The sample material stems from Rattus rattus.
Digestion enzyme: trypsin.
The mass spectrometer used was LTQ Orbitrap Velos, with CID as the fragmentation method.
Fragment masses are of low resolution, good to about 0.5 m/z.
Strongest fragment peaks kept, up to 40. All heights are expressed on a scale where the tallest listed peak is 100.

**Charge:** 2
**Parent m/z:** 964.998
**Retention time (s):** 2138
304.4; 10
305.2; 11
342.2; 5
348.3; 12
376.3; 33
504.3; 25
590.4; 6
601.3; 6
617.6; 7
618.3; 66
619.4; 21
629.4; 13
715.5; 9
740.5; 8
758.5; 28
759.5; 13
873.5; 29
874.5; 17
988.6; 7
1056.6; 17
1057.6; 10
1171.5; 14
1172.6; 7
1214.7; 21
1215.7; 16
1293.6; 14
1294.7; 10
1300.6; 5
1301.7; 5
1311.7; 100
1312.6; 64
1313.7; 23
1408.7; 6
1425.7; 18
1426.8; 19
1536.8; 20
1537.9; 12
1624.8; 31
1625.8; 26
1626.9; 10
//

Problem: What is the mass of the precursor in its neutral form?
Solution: (m/z − 1.00728) × 2 = 1927.981 Da.

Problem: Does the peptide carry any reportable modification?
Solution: Yes. On the peptide: an iTRAQ 8-plex tag on the N-terminus.

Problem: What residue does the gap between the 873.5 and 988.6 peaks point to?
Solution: The peaks are 115.1 apart, matching aspartate (D) with residue mass 115.0.

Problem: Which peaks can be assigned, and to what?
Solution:
| m/z | ion |
|---|---|
| 304.4 | y2 +ER |
| 629.4 | y5 +VLI |
| 758.5 | y6 +E |
| 873.5 | y7 +D |
| 988.6 | y8 +D |
| 1214.7 | y10 +PE |
| 1311.7 | y11 +P |
| 1425.7 | y12 +N |
| 376.3 | b1 +[+304.2054]-A |
| 504.3 | b2 +Q |
| 618.3 | b3 +N |
| 715.5 | b4 +P |
| 1056.6 | b7 +PED |
| 1171.5 | b8 +D |
| 1300.6 | b9 +E |
| 740.5 | y6-H2O |
| 1293.6 | y11-H2O |
| 1408.7 | y12-NH3 |
| 1536.8 | y13-NH3 |
| 601.3 | b3-NH3 |
| 348.3 | a1 |
| 590.4 | a3 |
| 619.4 | b3 isotope |
| 759.5 | y6 isotope |
| 874.5 | y7 isotope |
| 1057.6 | b7 isotope |
| 1172.6 | b8 isotope |
| 1215.7 | y10 isotope |
| 1294.7 | y11-H2O isotope |
| 1301.7 | b9 isotope |
| 1312.6 | y11 isotope |
| 1426.8 | y12 isotope |
| 1537.9 | y13-NH3 isotope |

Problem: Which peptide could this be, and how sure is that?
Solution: [+304.2054]-AQNPPEDDEVLIER
Confidence in the match: 99%

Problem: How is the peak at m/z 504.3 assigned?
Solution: The ion b2 accounts for m/z 504.3: the first 2 residues (AQ), charge 1+.

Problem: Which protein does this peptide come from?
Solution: E3 ubiquitin-protein ligase TRIM56 (Trim56, A6J044, Rattus norvegicus), residues 419 to 432.